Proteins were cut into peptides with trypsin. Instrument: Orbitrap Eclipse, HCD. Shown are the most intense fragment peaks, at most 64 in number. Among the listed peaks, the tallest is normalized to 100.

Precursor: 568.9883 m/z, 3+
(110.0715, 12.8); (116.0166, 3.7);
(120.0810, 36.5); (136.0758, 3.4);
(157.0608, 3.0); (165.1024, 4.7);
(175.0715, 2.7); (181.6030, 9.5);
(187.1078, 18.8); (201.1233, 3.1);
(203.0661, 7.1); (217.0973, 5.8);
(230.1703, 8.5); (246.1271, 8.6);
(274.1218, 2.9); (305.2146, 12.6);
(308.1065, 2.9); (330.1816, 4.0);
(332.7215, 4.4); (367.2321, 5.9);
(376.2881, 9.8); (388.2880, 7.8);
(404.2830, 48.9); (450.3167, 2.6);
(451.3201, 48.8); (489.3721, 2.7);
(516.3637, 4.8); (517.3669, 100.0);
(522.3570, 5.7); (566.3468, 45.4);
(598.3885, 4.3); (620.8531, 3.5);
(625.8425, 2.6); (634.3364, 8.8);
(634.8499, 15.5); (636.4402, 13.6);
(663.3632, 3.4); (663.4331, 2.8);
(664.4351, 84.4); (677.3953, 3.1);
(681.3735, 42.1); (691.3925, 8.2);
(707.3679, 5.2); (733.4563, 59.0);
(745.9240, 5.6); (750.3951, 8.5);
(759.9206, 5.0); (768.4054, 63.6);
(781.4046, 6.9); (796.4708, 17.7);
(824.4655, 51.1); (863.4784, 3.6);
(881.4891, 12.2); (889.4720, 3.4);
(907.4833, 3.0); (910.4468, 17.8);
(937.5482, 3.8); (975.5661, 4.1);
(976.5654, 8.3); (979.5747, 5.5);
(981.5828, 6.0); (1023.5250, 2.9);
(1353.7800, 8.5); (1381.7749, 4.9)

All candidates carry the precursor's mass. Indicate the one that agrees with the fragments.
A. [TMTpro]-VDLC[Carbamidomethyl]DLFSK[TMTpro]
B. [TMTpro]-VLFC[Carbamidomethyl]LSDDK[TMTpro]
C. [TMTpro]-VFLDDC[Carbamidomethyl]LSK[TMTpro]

B.

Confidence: confident, 99%
Ions assigned:
immonium F	120.0810
int(SD-CO)	175.0715
int(LS)	201.1233
int(SD)	203.0661
int(C[Carbamidomethyl]L-CO)	246.1271
int(C[Carbamidomethyl]L)	274.1218
intact tag	305.2146
int(FC[Carbamidomethyl])	308.1065
a1	376.2881
b1	404.2830
y1	451.3201
a2	489.3721
b2	517.3669
y2	566.3468
a3	636.4402
y3-H2O	663.3632
b3	664.4351
y3	681.3735
y4-H2O	750.3951
y4	768.4054
a4	796.4708
b4	824.4655
y5-H2O	863.4784
y5	881.4891
b5	937.5482